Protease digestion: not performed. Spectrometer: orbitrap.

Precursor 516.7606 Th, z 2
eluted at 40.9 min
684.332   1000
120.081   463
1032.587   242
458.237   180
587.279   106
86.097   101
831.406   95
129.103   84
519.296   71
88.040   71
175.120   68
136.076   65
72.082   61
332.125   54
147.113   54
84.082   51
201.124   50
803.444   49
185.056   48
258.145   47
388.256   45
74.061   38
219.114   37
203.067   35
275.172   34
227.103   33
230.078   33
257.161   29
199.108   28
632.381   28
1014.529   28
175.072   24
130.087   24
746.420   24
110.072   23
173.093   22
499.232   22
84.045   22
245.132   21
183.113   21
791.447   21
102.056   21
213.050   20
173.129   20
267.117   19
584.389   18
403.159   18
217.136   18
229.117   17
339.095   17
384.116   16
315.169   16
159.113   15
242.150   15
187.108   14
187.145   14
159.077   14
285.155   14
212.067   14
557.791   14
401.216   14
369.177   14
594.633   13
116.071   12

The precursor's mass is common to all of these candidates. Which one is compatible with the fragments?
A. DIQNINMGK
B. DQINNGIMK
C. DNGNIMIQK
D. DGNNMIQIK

C, DNGNIMIQK.

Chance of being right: 0.99
Assignments:
86.097 immonium L/I
129.103 y1-H2O
519.296 y4
88.040 a1
147.113 y1
84.082 immonium K-NH3
803.444 y7
258.145 y2-NH3
388.256 y3
275.172 y2
230.078 b2
257.161 y2-H2O
632.381 y5
130.087 y1-NH3
746.420 y6
84.045 immonium Q-NH3
213.050 b2-NH3
384.116 b4-NH3
212.067 b2-H2O